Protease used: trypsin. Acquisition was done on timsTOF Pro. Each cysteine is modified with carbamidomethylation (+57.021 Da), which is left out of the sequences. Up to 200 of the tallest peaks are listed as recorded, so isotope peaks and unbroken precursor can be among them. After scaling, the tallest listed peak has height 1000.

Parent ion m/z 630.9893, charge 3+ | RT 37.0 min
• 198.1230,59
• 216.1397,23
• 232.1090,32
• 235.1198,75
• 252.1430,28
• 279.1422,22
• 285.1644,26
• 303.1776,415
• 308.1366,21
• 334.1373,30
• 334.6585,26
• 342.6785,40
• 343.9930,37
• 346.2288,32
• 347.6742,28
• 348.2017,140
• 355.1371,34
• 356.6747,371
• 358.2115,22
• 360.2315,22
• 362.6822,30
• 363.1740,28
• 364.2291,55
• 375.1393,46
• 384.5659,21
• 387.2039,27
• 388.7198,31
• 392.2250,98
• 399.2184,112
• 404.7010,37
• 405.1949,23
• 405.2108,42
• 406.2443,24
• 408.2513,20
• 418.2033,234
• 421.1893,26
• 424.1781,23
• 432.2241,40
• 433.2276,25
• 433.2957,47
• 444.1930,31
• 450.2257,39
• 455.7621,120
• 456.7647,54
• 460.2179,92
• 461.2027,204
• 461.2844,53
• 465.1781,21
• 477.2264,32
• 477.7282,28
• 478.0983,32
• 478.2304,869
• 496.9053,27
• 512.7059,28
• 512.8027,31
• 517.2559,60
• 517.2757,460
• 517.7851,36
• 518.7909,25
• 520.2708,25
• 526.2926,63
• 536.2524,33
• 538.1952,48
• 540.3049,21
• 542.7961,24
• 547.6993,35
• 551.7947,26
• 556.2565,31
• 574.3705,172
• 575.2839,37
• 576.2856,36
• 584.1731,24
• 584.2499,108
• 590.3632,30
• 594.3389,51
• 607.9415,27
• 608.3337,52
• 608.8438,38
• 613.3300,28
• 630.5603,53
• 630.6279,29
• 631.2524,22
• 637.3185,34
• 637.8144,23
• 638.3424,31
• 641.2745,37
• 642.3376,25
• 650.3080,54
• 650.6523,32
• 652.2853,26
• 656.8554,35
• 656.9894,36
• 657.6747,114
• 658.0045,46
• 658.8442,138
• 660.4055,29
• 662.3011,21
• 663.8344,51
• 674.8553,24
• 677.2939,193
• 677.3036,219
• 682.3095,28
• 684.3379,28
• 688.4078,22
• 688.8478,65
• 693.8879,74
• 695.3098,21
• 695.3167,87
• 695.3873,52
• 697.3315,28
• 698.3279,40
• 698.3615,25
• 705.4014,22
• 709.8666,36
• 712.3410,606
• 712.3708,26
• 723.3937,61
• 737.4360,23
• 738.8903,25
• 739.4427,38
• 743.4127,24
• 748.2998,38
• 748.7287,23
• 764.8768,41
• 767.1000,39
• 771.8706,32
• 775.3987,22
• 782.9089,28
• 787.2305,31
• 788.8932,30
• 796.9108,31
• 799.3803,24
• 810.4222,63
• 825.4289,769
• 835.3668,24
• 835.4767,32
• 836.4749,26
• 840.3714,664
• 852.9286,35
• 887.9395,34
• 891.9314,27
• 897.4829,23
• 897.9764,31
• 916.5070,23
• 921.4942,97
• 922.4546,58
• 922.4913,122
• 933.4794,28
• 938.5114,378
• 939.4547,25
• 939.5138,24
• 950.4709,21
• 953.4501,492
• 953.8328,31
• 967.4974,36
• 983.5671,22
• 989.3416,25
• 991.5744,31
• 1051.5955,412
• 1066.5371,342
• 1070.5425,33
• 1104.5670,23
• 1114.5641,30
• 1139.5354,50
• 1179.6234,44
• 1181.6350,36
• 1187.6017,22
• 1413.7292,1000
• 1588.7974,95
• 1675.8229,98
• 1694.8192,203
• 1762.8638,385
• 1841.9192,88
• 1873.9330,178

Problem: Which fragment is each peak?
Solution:
mz,ion
303.1776,y2 +QR
418.2033,y3 +D
517.2757,y4 +V
677.3036,y5 +C
840.3714,y6 +Y
953.4501,y7 +L
477.2264,y7²⁺
1066.5371,y8 +I
1179.6234,y9 +L
658.8442,y10²⁺ +H
1413.7292,y11 +P
764.8768,y12²⁺ +D
1675.8229,y13 +F
1762.8638,y14 +S
478.2304,b4
575.2839,b5 +P
712.3410,b6 +H
356.6747,b6²⁺
825.4289,b7 +L
938.5114,b8 +I
1051.5955,b9 +L
1588.7974,b13
698.3615,y11-H2O²⁺
198.1230,b2-H2O
460.2179,b4-H2O
461.2027,b4-NH3
279.1422,b5-H2O²⁺
695.3167,b6-NH3
347.6742,b6-H2O²⁺
404.7010,b7-NH3²⁺
921.4942,b8-NH3
517.7851,b9-NH3²⁺
235.1198,int. PH
348.2017,int. PHL
461.2844,int. PHLI
536.2524,int. LYCV
538.1952,int. YCVD
574.3705,int. PHLIL
737.4360,int. PHLILY
477.7282,y7²⁺ iso1
939.5138,b8 iso1

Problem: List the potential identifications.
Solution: KSFDPHLILYCVDQR 99%

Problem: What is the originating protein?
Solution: Arginine--tRNA ligase (argS, B8H4W0), residues 350 to 364.

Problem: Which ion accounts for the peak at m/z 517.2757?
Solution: At m/z 517.2757: y4, corresponding to the last 4 residues (VDQR), charge 1+.

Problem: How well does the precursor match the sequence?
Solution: The computed m/z is 630.9892; the error is therefore +0.1 ppm.

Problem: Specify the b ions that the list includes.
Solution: b4, b5, b6, b7, b8, b9 and b13.